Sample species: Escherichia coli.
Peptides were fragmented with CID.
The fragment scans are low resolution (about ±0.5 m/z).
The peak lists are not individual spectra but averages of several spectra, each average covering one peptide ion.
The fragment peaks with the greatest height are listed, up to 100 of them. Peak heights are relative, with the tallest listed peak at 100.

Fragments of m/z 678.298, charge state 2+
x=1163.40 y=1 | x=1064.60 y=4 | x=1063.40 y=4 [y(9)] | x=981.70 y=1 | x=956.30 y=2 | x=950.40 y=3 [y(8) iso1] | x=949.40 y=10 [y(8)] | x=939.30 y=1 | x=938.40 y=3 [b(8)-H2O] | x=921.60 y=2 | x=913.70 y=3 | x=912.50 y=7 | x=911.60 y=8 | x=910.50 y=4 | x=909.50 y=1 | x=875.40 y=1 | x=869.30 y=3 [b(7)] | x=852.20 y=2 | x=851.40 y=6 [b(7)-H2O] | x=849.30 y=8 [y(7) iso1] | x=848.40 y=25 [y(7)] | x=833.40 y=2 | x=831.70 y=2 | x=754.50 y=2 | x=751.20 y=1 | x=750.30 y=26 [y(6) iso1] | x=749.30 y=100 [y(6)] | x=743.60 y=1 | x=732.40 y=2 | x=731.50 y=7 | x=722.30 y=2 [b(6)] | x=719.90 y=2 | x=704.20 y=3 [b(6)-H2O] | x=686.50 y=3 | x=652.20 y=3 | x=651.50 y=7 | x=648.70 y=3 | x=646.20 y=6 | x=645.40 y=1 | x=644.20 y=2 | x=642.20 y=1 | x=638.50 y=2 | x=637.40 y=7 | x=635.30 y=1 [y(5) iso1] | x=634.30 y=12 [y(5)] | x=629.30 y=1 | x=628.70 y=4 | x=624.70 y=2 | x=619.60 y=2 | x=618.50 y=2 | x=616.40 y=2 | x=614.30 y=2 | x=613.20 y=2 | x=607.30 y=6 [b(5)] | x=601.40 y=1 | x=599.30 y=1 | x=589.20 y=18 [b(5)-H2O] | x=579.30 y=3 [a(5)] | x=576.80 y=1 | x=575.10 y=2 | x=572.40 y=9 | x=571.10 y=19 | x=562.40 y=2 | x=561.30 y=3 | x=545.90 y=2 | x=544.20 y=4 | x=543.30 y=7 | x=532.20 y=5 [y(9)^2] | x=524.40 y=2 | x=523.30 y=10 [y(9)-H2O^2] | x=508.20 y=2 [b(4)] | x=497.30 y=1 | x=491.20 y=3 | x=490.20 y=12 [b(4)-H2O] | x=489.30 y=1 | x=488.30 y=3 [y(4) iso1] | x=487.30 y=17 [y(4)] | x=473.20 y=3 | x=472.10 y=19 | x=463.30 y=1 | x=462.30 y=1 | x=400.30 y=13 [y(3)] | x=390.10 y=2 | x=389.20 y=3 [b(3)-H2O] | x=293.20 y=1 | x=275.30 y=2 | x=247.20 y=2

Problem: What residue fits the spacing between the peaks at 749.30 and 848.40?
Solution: The interval measures 99.10 and matches valine (V), residue mass 99.07.

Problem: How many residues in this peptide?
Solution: A total of 11 residues.

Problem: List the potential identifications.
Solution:
1. EYNTVDM[Oxidation]SPQR (99%)

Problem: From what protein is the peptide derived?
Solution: Periplasmic beta-glucosidase (bglX, P33363), residues 221 to 231.

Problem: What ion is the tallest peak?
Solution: Ion: y(6). m/z: 749.30. Corresponds to the last 6 residues (DMSPQR), charge 1+.